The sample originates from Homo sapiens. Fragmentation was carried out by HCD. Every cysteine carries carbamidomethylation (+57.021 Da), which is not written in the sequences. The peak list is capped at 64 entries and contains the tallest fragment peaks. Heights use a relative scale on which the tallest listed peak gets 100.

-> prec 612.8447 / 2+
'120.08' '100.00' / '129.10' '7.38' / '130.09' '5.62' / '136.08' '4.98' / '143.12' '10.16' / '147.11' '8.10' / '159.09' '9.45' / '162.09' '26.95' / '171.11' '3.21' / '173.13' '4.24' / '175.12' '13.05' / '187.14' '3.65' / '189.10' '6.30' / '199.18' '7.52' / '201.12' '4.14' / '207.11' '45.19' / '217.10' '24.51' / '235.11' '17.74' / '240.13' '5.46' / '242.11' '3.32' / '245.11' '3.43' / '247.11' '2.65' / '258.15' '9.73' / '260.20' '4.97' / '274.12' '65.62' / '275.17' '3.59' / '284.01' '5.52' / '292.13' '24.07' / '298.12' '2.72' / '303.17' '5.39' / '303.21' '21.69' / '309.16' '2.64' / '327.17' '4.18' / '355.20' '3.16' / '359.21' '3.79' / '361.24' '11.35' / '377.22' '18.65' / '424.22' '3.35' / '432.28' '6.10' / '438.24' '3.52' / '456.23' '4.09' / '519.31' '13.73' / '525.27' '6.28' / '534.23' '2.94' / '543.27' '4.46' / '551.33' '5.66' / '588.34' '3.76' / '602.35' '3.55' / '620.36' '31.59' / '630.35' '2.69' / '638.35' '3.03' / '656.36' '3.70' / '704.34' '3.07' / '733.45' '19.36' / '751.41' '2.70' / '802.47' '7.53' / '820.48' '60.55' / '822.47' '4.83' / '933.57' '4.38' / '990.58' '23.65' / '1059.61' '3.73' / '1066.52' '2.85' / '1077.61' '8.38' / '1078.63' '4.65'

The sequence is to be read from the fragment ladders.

Charge 2+ and m/z 612.8447 put the neutral mass of the precursor at 1223.675 Da.

For the y series, read from the C-terminus and start from water plus a proton (19.018):
y1 147.11: +128.09 = K
y2 260.20: +113.09 = L/I
y3 361.24: +101.04 = T
y4 432.28: +71.04 = A
y5 519.31: +87.03 = S
y6 620.36: +101.05 = T
y7 733.45: +113.09 = L/I
y8 820.48: +87.03 = S
y9 933.57: +113.09 = L/I
y10 990.58: +57.01 = G
y11 1077.61: +87.03 = S
Gap between the last y ion and the whole peptide (MH+): 147.07 = F

b-ion ladder, read starting at the N-terminus, from a single proton (1.007):
b2 235.11: +234.10 = a gap that fits A + Y, or F + S, or H + P (order open)
b3 292.13: +57.02 = G

Match: FSGLSLTSATLK, calculated mass 1223.676 Da. The ladders do not distinguish L from I.

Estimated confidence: 99%
Peak assignments: [(120.08, "imm. F"), (274.12, "b3-H2O"), (820.48, "y8"), (207.11, "a2"), (620.36, "y6"), (217.10, "b2-H2O"), (292.13, "b3"), (990.58, "y10"), (733.45, "y7"), (235.11, "b2"), (519.31, "y5"), (361.24, "y3"), (143.12, "int GL-CO"), (258.15, "int SGL"), (1077.61, "y11"), (147.11, "y1"), (802.47, "y8-H2O"), (129.10, "y1-H2O"), (432.28, "y4"), (130.09, "y1-NH3"), (240.13, "int SGL-H2O"), (260.20, "y2"), (933.57, "y9"), (173.13, "int LS-CO"), (201.12, "int LS"), (1059.61, "y11-H2O"), (602.35, "y6-H2O"), (171.11, "int GL")]